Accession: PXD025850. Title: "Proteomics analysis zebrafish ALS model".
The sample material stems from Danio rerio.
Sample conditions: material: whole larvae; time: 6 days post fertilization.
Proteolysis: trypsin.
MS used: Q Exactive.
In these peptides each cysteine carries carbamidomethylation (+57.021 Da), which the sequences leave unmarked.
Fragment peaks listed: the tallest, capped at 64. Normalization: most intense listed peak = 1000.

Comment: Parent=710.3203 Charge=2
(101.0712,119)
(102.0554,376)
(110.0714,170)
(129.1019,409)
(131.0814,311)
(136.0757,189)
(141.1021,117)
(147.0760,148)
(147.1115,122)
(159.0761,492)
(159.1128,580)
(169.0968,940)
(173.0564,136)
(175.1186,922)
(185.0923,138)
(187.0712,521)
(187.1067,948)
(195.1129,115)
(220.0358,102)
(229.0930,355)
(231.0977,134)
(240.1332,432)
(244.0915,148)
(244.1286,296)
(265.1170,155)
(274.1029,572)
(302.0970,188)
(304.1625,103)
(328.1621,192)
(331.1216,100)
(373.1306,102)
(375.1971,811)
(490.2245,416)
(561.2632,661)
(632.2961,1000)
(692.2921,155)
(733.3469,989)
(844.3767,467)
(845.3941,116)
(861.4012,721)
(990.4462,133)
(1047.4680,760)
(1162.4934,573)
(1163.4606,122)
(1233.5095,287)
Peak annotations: 175.1186: y1 +R, 304.1625: y2 +E, 375.1971: y3 +A, 490.2245: y4 +D, 561.2632: y5 +A, 632.2961: y6 +A, 733.3469: y7 +T, 861.4012: y8 +Q, 990.4462: y9 +E, 1047.4680: y10 +G, 1162.4934: y11 +D, 187.1067: b2 +VS, 844.3767: y8-NH3, 169.0968: b2-H2O, 240.1332: b3-H2O, 159.1128: a2, 131.0814: int SA-CO, 159.0761: int SA, 173.0564: int DG, 187.0712: int AD, 244.0915: int ADG, 244.1286: int TAA, 274.1029: int SAD, 302.0970: int DGE, 331.1216: int SADG, 101.0712: Imm-Q, 102.0554: Imm-E
Likeliest peptide: VSADGEQTAADAER - 99%
PTMs: none
Elemental formula: C55H90N18O26
Calculated monoisotopic mass: 1418.6274 Da
Share of listed intensity explained: 81%
Cleavages seen: 12 of 13
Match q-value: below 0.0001
Taxon: Danio rerio
Residues the ladder does not order: V1-S2